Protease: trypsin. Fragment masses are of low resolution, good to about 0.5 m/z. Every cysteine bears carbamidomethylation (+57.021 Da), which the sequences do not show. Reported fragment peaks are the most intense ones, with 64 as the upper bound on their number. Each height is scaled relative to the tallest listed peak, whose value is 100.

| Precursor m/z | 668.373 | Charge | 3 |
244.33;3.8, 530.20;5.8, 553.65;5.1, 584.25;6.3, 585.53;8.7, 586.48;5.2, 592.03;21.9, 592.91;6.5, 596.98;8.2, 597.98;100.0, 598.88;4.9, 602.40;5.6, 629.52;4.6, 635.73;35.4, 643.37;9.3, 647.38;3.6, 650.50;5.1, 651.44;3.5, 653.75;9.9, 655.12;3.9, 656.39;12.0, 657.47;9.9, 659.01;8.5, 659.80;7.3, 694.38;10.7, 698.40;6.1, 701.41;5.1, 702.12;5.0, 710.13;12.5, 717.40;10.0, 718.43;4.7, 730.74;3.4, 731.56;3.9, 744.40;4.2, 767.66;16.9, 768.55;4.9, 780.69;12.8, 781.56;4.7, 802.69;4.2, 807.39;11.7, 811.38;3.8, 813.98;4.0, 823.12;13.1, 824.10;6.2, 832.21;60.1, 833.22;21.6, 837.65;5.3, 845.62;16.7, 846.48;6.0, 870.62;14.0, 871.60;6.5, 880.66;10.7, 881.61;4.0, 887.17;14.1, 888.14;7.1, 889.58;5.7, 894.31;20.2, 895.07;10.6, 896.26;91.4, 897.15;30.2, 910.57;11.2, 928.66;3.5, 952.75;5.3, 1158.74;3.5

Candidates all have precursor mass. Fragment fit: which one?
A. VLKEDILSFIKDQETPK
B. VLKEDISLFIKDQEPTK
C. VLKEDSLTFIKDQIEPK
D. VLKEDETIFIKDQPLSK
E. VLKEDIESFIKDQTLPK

VLKEDILSFIKDQETPK (A). Matched b and y ions per candidate: 19 for A, 15 for B, 9 for C, 9 for D and 15 for E.

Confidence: 0.99
Explained peaks: y2 (244.33) | y5 (602.40) | y6 (717.40) | y7 (845.62) | y10^2 (596.98) | y11^2 (653.75) | y12^2 (710.13) | y13^2 (767.66) | y14^2 (832.21) | y15^2 (896.26) | y15^3 (597.98) | y16^2 (952.75) | y16^3 (635.73) | b6 (698.40) | b7 (811.38) | b10 (1158.74) | b15^2 (880.66) | y5-H2O (584.25) | y14-H2O^2 (823.12) | y15-H2O^2 (887.17) | y6 iso1 (718.43) | y7 iso1 (846.48)